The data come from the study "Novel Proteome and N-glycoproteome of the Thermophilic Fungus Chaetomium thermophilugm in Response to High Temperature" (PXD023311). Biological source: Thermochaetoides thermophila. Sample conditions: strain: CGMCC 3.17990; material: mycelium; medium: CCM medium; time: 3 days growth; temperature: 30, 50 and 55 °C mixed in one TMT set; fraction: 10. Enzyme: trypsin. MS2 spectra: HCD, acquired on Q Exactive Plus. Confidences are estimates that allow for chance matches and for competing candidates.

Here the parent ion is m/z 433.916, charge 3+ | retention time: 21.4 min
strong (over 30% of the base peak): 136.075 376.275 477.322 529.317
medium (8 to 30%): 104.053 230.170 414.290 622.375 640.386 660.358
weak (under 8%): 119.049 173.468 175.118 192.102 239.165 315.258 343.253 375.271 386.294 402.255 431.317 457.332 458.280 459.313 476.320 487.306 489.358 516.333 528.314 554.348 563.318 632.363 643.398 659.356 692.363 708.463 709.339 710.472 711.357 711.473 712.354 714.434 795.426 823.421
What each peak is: 376.28 y1 | 477.32 y2 | 239.17 y2²⁺ | 640.39 y3 | 343.25 b1 | 414.29 b2 | 529.32 b3 | 660.36 b4 | 823.42 b5 | 459.31 y2-H2O | 622.38 y3-H2O | 315.26 a1 | 386.29 a2 | 632.36 a4 | 795.43 a5 | 104.05 imm. M | 136.08 imm. Y | 230.17 cleaved tag
Hits:
  [+229.1629]-LADMYTK[+229.1629] (confidence 0.99)
Elemental formula: C53[13C]8H100N10[15N]2O16S
Backbone bonds with an ion: 6 of 6
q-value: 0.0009
Organism: Chaetomium thermophilum